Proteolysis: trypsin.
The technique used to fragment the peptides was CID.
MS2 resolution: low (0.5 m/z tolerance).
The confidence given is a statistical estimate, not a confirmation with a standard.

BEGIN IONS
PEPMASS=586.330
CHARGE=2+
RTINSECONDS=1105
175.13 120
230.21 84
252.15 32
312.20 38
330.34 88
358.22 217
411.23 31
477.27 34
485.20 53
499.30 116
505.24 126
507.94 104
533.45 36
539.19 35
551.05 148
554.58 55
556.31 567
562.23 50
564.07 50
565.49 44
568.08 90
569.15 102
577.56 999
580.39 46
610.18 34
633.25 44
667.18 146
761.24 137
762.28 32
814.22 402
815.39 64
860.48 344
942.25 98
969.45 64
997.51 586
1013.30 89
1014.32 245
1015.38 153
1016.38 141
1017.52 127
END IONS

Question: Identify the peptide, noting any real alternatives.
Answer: (tmt)-QFGAQVHR
Est. probability: 99%

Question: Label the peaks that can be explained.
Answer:
- 175.13: y1
- 312.20: y2
- 330.34: a1
- 358.22: b1
- 411.23: y3
- 477.27: a2
- 499.30: b7^2
- 505.24: b2
- 539.19: y4
- 562.23: b3
- 577.56: prec-H2O^2
- 610.18: y5
- 633.25: b4
- 667.18: y6
- 761.24: b5
- 762.28: b5 M+1
- 814.22: y7
- 815.39: y7 M+1
- 860.48: b6
- 969.45: a7
- 997.51: b7

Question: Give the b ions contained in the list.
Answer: b1, b2, b3, b4, b5, b6 and b7.